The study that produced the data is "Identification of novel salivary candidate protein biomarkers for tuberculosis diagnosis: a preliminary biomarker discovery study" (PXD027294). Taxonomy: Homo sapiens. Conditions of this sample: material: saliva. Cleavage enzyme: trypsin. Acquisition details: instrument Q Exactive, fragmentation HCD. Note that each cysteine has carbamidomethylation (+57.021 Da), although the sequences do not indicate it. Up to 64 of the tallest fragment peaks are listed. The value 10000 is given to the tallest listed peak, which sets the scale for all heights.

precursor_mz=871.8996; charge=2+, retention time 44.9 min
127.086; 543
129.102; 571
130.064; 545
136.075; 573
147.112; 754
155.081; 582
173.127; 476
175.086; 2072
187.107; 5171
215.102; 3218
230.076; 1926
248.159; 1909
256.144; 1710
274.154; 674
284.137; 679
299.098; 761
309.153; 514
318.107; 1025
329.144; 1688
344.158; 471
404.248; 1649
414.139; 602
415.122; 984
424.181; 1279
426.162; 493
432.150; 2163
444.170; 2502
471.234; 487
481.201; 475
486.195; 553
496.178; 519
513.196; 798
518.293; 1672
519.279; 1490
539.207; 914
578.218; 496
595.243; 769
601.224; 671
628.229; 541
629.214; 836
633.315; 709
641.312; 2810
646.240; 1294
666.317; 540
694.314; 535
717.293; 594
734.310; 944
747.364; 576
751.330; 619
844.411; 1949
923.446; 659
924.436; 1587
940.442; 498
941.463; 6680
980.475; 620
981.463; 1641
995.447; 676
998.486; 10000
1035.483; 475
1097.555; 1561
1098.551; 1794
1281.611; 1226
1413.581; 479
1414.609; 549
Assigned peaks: {"internal GP-CO": 127.086, "y1-H2O+": 129.102, "y1+": 147.112, "internal GP": 155.081, "a2+": 187.107, "b2+": 215.102, "internal ND": 230.076, "y2+": 248.159, "internal PPN": 309.153, "internal DW(ox)": 318.107, "b3+": 329.144, "y4+": 404.248, "internal PPND": 424.181, "b4-H2O+": 426.162, "internal NDW(ox)": 432.150, "b4+": 444.170, "y9++": 471.234, "y5+": 518.293, "internal PPNDNG": 595.243, "b5-H2O+": 628.229, "b5-NH3+": 629.214, "y6+": 633.315, "y12-H2O++": 641.312, "b5+": 646.240, "y7+": 747.364, "y8+": 844.411, "y9-H2O+": 923.446, "y9-NH3+": 924.436, "y9+": 941.463, "y10-H2O+": 980.475, "y10-NH3+": 981.463, "y10+": 998.486, "y11+": 1097.555, "y11+ isotope": 1098.551, "y12-H2O+": 1281.611}
Top hit: DVNDW(ox)VGPPNDNGVTK, good
Chemical formula: C74H111N21O28; Theoretical neutral mass: 1741.7907 Da; Precursor mass error: -3.5 ppm; Cleavages seen: 13 of 15; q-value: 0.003; Species: Homo sapiens; Neutral mass: 1741.785 Da